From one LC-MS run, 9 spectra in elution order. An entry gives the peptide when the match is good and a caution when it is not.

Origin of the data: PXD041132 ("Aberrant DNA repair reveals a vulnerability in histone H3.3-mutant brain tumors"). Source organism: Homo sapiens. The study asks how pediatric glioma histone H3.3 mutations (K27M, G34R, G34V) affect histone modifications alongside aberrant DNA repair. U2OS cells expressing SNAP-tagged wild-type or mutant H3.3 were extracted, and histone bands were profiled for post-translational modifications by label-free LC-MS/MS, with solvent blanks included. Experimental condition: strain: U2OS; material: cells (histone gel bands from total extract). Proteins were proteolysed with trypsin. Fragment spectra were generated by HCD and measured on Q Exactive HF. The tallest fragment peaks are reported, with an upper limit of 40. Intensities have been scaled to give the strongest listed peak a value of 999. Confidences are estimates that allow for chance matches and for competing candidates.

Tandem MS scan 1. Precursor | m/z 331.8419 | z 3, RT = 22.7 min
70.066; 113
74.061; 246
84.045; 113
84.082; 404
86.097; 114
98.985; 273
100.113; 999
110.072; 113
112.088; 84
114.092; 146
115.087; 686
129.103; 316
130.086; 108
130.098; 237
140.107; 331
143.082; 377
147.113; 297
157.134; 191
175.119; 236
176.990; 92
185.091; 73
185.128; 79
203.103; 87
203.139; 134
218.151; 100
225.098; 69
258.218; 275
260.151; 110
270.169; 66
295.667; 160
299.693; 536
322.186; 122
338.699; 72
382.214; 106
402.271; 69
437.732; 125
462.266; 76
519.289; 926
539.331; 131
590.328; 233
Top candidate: TESHHK(+56.03)AK
Estimated confidence: highly likely, 90%
Formula: C42H68N14O14
Measured neutral mass: 992.504 Da
Fragment annotation: 74.061: y1++ | 84.045: E-H2O immonium | 84.082: K-NH3 immonium | 110.072: H immonium | 129.103: y1-H2O+ | 130.086: y1-NH3+ | 147.113: y1+ | 203.103: a2+ | 218.151: y2+ | 270.169: y4++ | 338.699: y5++ | 382.214: y6++ | 402.271: y3+ | 437.732: y7-H2O++ | 539.331: y4+

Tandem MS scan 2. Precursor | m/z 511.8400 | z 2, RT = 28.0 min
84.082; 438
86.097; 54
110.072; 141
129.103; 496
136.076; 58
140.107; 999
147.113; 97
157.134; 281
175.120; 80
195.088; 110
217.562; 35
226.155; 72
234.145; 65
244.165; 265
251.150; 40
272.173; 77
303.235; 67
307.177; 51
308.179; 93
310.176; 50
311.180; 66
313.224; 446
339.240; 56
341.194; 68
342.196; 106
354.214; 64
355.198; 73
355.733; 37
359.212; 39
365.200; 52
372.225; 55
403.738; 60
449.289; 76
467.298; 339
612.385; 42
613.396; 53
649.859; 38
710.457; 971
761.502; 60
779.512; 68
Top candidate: K(+56.03)KPLKQPK
Estimated confidence: more likely than not, 80%
Other possibilities: KK(+56.03)PLKQPK (less likely, 10%)
Protein match: Translation machinery-associated protein 7 (TMA7, Q9Y2S6)
Residues: 9-16
Taxon: Homo sapiens
Measured neutral mass: 1021.665 Da
Fragment annotation, assuming the first: 84.082: K-NH3 immonium | 86.097: L/I immonium | 129.103: y1-H2O+ | 147.113: y1+ | 157.134: a1+ | 226.155: y2-H2O+ | 244.165: y2+ | 313.224: b2+ | 339.240: internal KPL | 354.214: y3-H2O+ | 355.198: y3-NH3+ | 355.733: y6++ | 372.225: y3+ | 467.298: internal PLKQ | 613.396: y5+ | 710.457: y6+ | 761.502: b6-H2O+ | 779.512: b6+

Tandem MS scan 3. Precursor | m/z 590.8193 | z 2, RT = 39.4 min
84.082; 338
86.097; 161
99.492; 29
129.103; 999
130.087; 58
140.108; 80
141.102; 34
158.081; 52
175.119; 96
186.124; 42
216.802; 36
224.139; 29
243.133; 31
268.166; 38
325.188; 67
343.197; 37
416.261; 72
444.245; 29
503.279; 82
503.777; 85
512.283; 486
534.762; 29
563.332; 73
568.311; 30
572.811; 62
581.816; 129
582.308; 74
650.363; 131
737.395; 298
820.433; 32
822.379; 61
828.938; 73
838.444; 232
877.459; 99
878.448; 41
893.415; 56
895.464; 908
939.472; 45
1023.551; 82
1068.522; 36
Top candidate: no reliable match
Measured neutral mass: 1179.624 Da

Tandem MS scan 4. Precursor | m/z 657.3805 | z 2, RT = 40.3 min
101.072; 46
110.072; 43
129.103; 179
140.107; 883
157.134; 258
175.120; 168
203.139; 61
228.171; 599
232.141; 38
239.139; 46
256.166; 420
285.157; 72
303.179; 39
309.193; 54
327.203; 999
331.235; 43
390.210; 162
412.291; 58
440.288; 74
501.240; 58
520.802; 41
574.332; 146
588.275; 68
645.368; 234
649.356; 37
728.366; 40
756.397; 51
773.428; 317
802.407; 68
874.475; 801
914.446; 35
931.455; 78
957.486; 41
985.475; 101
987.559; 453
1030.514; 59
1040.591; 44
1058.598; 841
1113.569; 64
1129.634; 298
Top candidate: K(+56.03)AALTQAK(+56.03)SQR
Estimated confidence: highly likely, 85%
Formula: C56H100N18O18
Protein match: Splicing factor 45 (RBM17, Q96I25)
Residues: 34-44
Taxon: Homo sapiens
Measured neutral mass: 1312.746 Da
Fragment annotation: 101.072: Q immonium | 157.134: a1+ | 175.120: y1+ | 228.171: a2+ | 239.139: b2-NH3+ | 256.166: b2+ | 303.179: y2+ | 309.193: b3-H2O+ | 327.203: b3+ | 390.210: y3+ | 412.291: a4+ | 440.288: b4+ | 520.802: y9-H2O++ | 574.332: y4+ | 645.368: y5+ | 756.397: y6-NH3+ | 773.428: y6+ | 874.475: y7+ | 987.559: y8+ | 1040.591: y9-H2O+ | 1058.598: y9+ | 1129.634: y10+

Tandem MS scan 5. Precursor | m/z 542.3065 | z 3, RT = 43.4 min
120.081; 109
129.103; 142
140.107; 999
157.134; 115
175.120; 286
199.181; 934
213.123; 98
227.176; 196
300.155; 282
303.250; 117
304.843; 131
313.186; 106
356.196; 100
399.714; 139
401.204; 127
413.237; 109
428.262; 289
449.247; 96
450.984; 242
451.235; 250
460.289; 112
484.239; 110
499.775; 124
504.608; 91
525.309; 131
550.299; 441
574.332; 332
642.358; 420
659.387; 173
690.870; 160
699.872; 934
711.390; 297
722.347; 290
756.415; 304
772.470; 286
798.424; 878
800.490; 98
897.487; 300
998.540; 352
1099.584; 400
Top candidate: LLDK(+56.03)TTVSHNTK(+56.03)R
Estimated confidence: highly likely, 90%
Formula: C70H121N21O23
Protein match: NADH-cytochrome b5 reductase 1 (CYB5R1, Q9UHQ9)
Residues: 51-63
Taxon: Homo sapiens
Measured neutral mass: 1623.898 Da
Fragment annotation: 175.120: y1+ | 199.181: a2+ | 227.176: b2+ | 300.155: internal DK(+56.03) | 356.196: y5++ | 399.714: y6++ | 401.204: internal DK(+56.03)T | 413.237: internal LDK(+56.03) | 449.247: y7++ | 460.289: y3+ | 499.775: y8++ | 504.608: y12+++ | 550.299: y9++ | 574.332: y4+ | 642.358: y10++ | 690.870: y11-H2O++ | 699.872: y11++ | 711.390: y5+ | 756.415: y12++ | 798.424: y6+ | 897.487: y7+ | 998.540: y8+ | 1099.584: y9+

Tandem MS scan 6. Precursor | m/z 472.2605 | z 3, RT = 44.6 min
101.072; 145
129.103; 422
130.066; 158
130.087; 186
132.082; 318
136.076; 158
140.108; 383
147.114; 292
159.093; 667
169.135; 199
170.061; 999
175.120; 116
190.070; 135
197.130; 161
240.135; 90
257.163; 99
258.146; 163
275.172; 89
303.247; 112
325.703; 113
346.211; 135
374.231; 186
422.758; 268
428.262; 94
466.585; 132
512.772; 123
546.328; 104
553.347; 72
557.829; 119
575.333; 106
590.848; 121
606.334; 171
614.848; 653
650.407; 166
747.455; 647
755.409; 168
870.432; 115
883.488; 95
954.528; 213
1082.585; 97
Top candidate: WNRPK(+56.03)MSLAQK
Estimated confidence: highly likely, 85%
Formula: C63H103N19O16S
Protein match: Large ribosomal subunit protein uL18 (RPL5, P46777)
Residues: 266-276
Taxon: Homo sapiens
Measured neutral mass: 1413.760 Da
Fragment annotation: 101.072: Q immonium | 129.103: y1-H2O+ | 130.087: y1-NH3+ | 147.114: y1+ | 159.093: W immonium | 257.163: y2-H2O+ | 258.146: y2-NH3+ | 275.172: y2+ | 346.211: y3+ | 466.585: precursor-NH3+++ | 546.328: y5+ | 557.829: y9++ | 606.334: y10-NH3++ | 614.848: y10++

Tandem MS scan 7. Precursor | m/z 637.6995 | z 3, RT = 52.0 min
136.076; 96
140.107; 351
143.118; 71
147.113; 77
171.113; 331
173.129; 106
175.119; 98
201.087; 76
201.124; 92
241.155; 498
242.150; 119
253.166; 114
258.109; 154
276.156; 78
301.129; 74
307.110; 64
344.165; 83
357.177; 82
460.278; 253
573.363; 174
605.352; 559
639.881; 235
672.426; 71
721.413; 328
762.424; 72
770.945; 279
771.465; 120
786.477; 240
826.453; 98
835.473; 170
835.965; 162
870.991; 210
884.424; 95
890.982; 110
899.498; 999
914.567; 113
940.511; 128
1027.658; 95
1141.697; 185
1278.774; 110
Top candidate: IGAEVYHNLKNVIK(+56.03)EK
Estimated confidence: highly likely, 90%
Formula: C87H143N23O25
Protein match: Alpha-enolase (ENO1, P06733)
Residues: 184-199
Taxon: Homo sapiens
Measured neutral mass: 1910.077 Da
Fragment annotation: 136.076: Y immonium | 143.118: a2+ | 147.113: y1+ | 171.113: b2+ | 201.087: internal AE | 242.150: b3+ | 258.109: internal GAE | 276.156: y2+ | 301.129: internal YH | 357.177: internal GAEV | 460.278: y3+ | 573.363: y4+ | 639.881: y10++ | 672.426: y5+ | 721.413: y11++ | 762.424: y12-NH3++ | 770.945: y12++ | 786.477: y6+ | 835.473: y13++ | 870.991: y14++ | 884.424: b8+ | 890.982: y15-NH3++ | 899.498: y15++ | 914.567: y7+ | 1027.658: y8+ | 1141.697: y9+

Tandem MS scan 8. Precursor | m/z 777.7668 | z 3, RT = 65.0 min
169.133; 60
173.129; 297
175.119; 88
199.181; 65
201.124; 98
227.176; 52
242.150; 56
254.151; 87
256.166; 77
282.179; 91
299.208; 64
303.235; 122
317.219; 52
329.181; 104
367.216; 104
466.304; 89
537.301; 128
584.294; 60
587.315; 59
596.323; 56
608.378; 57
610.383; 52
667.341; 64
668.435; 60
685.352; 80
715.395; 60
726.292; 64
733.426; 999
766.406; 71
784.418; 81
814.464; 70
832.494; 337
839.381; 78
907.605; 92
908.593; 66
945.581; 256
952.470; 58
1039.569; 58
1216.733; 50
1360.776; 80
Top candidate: SIQADGLVWGSSK(+56.03)LVPVGYGIK with an M+1 precursor
Estimated confidence: highly likely, 90%
Formula: C108H172N26O31
Protein match: Elongation factor 1-beta (EEF1B2, P24534)
Residues: 164-185
Taxon: Homo sapiens
Measured neutral mass: 2330.279 Da (M+1 peak)
Fragment annotation: 173.129: a2+ | 201.124: b2+ | 242.150: internal IQ | 254.151: internal PVG | 299.208: y3-H2O+ | 317.219: y3+ | 329.181: b3+ | 367.216: y7++ | 537.301: y5+ | 587.315: internal PVGYGI | 667.341: b7-H2O+ | 685.352: b7+ | 733.426: y7+ | 766.406: b8-H2O+ | 784.418: b8+ | 814.464: y15-H2O++ | 832.494: y8+ | 945.581: y9+ | 1216.733: y11+ | 1360.776: y13+

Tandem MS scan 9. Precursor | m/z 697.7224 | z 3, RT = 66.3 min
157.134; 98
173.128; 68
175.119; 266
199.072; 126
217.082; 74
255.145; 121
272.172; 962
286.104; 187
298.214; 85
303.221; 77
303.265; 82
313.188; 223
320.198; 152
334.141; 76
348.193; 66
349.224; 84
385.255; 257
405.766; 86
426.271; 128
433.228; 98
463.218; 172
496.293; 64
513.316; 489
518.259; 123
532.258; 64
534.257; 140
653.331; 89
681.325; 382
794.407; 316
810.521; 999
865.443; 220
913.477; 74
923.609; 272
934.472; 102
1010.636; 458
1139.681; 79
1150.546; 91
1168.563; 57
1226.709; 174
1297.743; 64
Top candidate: (+56.03)-KYDAFLASESLIK(+56.03)QIPR
Estimated confidence: more likely than not, 75%
Other possibilities: K(+56.03)YDAFLASESLIK(+56.03)QIPR (less likely, 15%)
Protein match: Large ribosomal subunit protein uL1 (RPL10A, P62906)
Residues: 106-122
Taxon: Homo sapiens
Measured neutral mass: 2090.145 Da
Fragment annotation, assuming the first: 157.134: a1+ | 175.119: y1+ | 199.072: internal SE-H2O | 217.082: internal SE | 255.145: y2-NH3+ | 272.172: y2+ | 298.214: internal IK(+56.03) | 313.188: internal K(+56.03)Q | 320.198: a2+ | 334.141: internal DAF | 348.193: b2+ | 349.224: y5++ | 385.255: y3+ | 405.766: y6++ | 426.271: internal IK(+56.03)Q | 433.228: b7++ | 463.218: b3+ | 496.293: y4-NH3+ | 513.316: y4+ | 532.258: b9-H2O++ | 534.257: b4+ | 653.331: a5+ | 681.325: b5+ | 794.407: b6+ | 810.521: y6+ | 865.443: b7+ | 923.609: y7+ | 934.472: b8-H2O+ | 1010.636: y8+ | 1139.681: y9+ | 1150.546: b10-H2O+ | 1168.563: b10+ | 1226.709: y10+ | 1297.743: y11+